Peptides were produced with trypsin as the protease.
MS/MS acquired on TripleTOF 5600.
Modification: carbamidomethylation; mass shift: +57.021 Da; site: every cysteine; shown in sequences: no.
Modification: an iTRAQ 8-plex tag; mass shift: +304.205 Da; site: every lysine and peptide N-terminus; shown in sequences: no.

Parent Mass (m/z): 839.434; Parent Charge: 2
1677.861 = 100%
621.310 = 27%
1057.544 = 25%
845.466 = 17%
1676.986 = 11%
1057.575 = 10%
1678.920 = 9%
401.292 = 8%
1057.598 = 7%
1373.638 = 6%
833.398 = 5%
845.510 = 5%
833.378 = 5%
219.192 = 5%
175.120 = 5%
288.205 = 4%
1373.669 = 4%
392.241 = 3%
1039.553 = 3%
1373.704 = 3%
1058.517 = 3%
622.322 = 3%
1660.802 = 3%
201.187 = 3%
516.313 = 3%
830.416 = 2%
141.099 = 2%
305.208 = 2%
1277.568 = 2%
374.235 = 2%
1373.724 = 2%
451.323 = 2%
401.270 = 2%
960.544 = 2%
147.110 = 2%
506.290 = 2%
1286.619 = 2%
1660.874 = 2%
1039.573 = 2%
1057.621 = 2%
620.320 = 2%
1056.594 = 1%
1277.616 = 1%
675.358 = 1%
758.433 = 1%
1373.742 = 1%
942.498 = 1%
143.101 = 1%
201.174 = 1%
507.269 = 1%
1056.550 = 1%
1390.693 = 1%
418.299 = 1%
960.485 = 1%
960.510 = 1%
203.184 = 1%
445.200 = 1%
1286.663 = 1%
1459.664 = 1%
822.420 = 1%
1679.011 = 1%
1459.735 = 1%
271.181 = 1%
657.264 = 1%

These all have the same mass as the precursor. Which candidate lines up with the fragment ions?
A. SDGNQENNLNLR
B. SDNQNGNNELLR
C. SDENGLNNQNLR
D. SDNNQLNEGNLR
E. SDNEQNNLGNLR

B; SDNQNGNNELLR. Matched b and y ions per candidate: 5 for A, 9 for B, 5 for C, 7 for D and 7 for E.

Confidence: 0.99
Ions assigned:
175.12  y1+
271.18  y2-NH3+
288.21  y2+
392.24  b1+
401.29  y3+
507.27  b2+
621.31  b3+
758.43  y6+
830.42  precursor-H2O++
1039.55  y9-H2O+
1057.54  y9+
1277.57  b9+
1286.62  y11+
1373.64  b10-NH3+
1677.86  precursor+